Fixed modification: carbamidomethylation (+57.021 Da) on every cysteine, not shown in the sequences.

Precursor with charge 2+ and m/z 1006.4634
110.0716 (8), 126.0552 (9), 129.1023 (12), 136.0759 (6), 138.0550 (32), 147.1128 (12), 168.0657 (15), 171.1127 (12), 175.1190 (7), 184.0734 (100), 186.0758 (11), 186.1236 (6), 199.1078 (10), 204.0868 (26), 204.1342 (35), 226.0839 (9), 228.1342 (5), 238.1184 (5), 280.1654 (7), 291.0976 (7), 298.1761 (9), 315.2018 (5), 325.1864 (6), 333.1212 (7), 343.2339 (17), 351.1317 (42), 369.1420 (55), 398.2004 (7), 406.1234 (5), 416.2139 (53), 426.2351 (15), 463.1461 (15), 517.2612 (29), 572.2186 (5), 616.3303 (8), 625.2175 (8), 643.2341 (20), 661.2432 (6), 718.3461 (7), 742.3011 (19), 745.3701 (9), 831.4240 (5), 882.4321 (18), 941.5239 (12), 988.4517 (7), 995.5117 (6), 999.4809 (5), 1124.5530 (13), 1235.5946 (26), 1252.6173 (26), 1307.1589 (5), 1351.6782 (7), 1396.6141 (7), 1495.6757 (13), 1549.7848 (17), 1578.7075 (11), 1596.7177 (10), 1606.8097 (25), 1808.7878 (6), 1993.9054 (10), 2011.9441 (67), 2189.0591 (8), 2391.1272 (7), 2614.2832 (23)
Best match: (fo)-FDDGPTVQEIHEVTPDGK
How sure: likely, 75%
Lower-ranked matches: nothing close
Peak annotations: H immonium = 110.0716; y1-H2O = 129.1023; y1 = 147.1128; internal PT-CO = 171.1127; y2-H2O = 186.1236; internal PT = 199.1078; y2 = 204.1342; internal VQ = 228.1342; internal PTV-H2O = 280.1654; b2 = 291.0976; internal PTV = 298.1761; y4-H2O = 398.2004; b3 = 406.1234; y4 = 416.2139; internal PTVQ = 426.2351; b4 = 463.1461; y5 = 517.2612; y6 = 616.3303; b6-H2O = 643.2341; b6 = 661.2432; b7-H2O = 742.3011; y7 = 745.3701; y8 = 882.4321; y9 = 995.5117; y10 = 1124.5530; y11-NH3 = 1235.5946; y11 = 1252.6173; y12 = 1351.6782; b13 = 1495.6757; y14 = 1549.7848; b14-H2O = 1578.7075; b14 = 1596.7177; y15 = 1606.8097; b16 = 1808.7878

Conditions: The study covers Spodoptera frugiperda and Trichoplusia ni. Sample details: strain: Sf21; material: cells; extract: tryptic peptides, high pH reversed-phase prefractionated; method: MaxQuant Andromeda peak list, HCD FTMS. The sample was digested using trypsin. These are deconvoluted peaks, so an ion of higher charge, the precursor included, can appear at its 1+ m/z.